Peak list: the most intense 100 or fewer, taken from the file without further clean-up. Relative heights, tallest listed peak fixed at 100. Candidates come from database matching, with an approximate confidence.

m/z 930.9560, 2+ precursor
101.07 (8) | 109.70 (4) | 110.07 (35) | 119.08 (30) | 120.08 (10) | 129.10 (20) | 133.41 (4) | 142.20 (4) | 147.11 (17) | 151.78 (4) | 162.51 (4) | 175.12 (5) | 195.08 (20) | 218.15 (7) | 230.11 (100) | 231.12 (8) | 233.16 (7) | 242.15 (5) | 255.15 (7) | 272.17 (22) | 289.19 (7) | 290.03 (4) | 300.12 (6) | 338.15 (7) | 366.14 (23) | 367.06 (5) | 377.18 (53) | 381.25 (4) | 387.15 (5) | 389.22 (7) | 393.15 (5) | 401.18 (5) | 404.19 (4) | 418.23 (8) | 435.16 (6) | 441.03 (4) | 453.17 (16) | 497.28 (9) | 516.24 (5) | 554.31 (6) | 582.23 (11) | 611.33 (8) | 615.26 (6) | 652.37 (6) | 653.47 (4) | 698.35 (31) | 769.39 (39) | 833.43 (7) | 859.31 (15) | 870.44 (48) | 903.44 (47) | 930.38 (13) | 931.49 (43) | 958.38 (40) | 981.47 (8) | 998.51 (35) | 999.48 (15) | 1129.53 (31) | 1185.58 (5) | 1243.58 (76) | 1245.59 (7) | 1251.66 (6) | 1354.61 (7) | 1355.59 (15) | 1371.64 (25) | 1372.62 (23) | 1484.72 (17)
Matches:
- TQFLQNMQTASGGPQPR, confident, 99%
Mods: none
Elemental formula: C78H125N25O26S
Share of listed intensity explained: 51%
Cleavages seen: 14 of 16
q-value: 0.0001
Organism: Homo sapiens
Order not fixed by the main ion series: T1-Q2, P14-Q15
Marked peaks: 230.11 is b2, 1243.58 is y12, 377.18 is b3, 870.44 is y9, 769.39 is y8, 998.51 is y10, 1129.53 is y11, 698.35 is y7, 1371.64 is y13, 272.17 is y2, 1484.72 is y14, 120.08 is imm. F, 497.28 is y4, 981.47 is y10-17, 231.12 is b2 13C, 611.33 is y6, 101.07 is imm. Q, 389.22 is QFL internal, 1354.61 is y13-17, 255.15 is y2-17, 554.31 is y5, 175.12 is y1, 242.15 is LQ internal

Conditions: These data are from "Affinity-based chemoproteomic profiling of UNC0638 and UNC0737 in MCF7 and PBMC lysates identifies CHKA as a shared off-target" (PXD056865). Species sampled: Homo sapiens. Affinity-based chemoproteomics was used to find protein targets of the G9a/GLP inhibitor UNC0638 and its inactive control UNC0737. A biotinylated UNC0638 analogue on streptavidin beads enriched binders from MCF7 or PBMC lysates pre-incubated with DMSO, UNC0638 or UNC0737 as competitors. Recorded for this sample: strain: MCF7; material: whole cell lysate; extract: affinity pull-down on immobilised UNC0965 (biotinylated UNC0638). The sample was digested using trypsin. Instrument: Q Exactive. Fragment peaks have been charge-reduced to 1+ wherever their charge could be determined.